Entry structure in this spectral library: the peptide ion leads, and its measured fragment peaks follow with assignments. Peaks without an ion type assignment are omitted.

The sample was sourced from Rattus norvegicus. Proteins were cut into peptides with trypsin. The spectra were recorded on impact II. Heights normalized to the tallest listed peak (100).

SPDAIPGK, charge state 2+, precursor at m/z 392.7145
204.131 10 y2
301.188 100 y3
349.200 33 y7^2
485.307 7 y5
600.328 16 y6
How sure: almost certain, 98%

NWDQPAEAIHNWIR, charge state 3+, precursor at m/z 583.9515
273.139 95 a2
284.106 49 b2-17
301.126 24 b2
369.177 50 int. PAEA
588.325 74 y4
603.823 72 y10^2
619.320 14 int. PAEAIH
725.363 100 y12^2
725.380 38 y5
838.472 14 y6
909.517 28 y7
1038.548 14 y8
1109.589 22 y9
How sure: almost certain, 99%

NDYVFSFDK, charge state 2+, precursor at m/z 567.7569
202.084 29 a2
230.078 28 b2
262.138 23 y2
393.137 21 b3
409.208 32 y3
496.240 64 y4
497.205 18 int. FSFD
643.307 100 y5
742.376 59 y6
905.440 26 y7
How sure: almost certain, 99%

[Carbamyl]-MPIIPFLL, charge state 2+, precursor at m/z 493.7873
175.051 17 b1
272.104 100 b2
385.192 93 b3
498.272 22 b4
How sure: highly likely, 85%

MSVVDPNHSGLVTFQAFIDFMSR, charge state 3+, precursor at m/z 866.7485
199.144 6 int. VV
201.069 10 b2-18
219.077 18 b2
249.121 5 int. TF
262.150 5 y2
276.133 10 int. FQ
300.137 36 b3-18
318.144 34 b3
347.173 13 int. FQA
377.179 9 int. TFQ
389.220 5 a4
393.188 6 y3
417.217 5 b4
532.241 10 b5
540.258 39 y4
548.759 5 y9-18^2
606.293 15 int. PNHSGL
618.807 5 b12^2
655.281 55 y5
660.329 6 b13-18^2
669.324 7 b13^2
768.368 45 y6
880.400 9 b8
915.433 79 y7
919.460 9 y16-18^2
967.431 7 b9
986.472 100 y8
1114.535 44 y9
1137.524 28 b11
1218.592 6 b12-18
1236.584 20 b12
1261.601 7 y10
1319.634 6 b13-18
1337.648 13 b13
1345.619 5 y11-17
1362.647 16 y11
1484.717 5 b14
2067.015 8 y18
2182.026 8 y19
How sure: almost certain, 99%